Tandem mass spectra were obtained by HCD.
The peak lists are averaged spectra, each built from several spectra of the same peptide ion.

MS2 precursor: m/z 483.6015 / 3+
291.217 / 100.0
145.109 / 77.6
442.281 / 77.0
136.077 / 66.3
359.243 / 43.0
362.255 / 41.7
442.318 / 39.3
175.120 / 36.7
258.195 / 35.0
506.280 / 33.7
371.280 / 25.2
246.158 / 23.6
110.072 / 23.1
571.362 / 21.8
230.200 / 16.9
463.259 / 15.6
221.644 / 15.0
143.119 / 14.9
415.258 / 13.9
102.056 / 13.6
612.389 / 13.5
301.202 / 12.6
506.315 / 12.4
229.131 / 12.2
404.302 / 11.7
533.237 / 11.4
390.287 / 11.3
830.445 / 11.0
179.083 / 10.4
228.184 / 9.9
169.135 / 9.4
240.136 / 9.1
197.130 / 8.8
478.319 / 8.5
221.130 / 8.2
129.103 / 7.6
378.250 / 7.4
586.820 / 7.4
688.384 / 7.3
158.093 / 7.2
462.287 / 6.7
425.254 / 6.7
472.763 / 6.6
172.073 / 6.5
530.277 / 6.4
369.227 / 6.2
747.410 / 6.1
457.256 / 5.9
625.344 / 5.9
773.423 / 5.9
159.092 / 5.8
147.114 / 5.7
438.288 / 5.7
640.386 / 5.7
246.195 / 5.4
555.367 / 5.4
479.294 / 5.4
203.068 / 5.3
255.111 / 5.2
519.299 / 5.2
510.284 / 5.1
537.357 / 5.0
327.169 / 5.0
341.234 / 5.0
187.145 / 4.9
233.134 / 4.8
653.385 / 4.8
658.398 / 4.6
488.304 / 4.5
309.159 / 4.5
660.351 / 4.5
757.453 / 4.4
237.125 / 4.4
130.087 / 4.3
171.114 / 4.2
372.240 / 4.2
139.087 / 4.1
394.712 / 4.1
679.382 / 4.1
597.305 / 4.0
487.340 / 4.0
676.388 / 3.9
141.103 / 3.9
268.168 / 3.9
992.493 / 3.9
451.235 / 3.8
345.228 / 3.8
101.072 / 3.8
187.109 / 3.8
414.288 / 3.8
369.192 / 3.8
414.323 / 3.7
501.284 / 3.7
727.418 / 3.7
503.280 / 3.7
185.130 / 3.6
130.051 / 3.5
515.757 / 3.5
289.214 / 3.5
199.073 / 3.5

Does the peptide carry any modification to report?
Yes. To report: an iTRAQ 4-plex tag on the N-terminus and oxidation on M9.

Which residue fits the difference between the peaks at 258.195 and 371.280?
With a residue mass of 113.084, leucine or isoleucine (L/I) matches the gap of 113.085.

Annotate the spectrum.
145.11 whole tag, 442.28 y4-CH4SO+, 359.24 y3+, 442.32 b3+, 175.12 y1+, 258.20 b1+, 506.28 y4+, 371.28 b2+, 246.16 y2+, 571.36 b4+, 230.20 a1+, 102.06 immonium E, 612.39 y6-CH4SO+, 229.13 y2-NH3+, 830.45 b7+, 158.09 y1-NH3+, 773.42 b6+, 640.39 b5-H2O+, 555.37 y5-CH4SO+, 341.23 y3-H2O+, 658.40 b5+, 676.39 y6+, 414.32 a3+, 727.42 y7-CH4SO+

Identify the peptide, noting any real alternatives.
[iTRAQ4plex]-ILAESDGIM[Oxidation]IAR
Estimated probability: 99%

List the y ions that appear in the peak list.
y1, y2, y3, y4 and y6.